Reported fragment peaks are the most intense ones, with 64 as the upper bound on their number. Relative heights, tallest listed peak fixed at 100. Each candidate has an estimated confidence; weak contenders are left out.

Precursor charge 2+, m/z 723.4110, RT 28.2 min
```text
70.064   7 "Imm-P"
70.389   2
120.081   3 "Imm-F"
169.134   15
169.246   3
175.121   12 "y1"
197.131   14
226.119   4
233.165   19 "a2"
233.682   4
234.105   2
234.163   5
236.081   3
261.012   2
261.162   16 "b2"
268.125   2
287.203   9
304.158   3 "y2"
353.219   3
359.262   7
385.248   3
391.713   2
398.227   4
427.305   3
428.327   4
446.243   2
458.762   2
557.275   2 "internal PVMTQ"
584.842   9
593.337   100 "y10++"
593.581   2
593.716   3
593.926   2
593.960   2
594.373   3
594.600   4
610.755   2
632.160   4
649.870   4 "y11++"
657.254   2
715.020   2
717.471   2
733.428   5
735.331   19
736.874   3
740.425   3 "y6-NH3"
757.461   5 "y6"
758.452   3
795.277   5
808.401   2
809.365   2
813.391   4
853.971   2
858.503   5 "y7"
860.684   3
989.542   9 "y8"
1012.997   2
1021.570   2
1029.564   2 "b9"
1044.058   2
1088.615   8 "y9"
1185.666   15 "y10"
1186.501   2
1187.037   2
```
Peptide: FLPVMTQVLLER 99%
Modified residues: none | Error: -2.6 ppm | Share of listed intensity explained: 53% | Bonds covered: 9 of 11 | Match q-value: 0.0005 | Protein match: EF-hand calcium binding domain 2 (EFCAB2, F6ZHW5) | Residues: 100-111 | Taxon: Equus caballus | Precursor neutral mass: 1444.807 Da | Order not fixed by the main ion series: Q7-L9

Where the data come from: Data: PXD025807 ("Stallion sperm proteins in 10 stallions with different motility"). organism=Equus caballus. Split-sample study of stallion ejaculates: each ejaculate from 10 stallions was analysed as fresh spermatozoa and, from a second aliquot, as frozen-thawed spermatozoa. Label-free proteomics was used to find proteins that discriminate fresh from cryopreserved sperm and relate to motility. Sample details: material: spermatozoa; method: reversed-phase UHPLC, positive ESI, Q-TOF, auto MS/MS, label-free. The digest was prepared with trypsin. Fragmented using CID.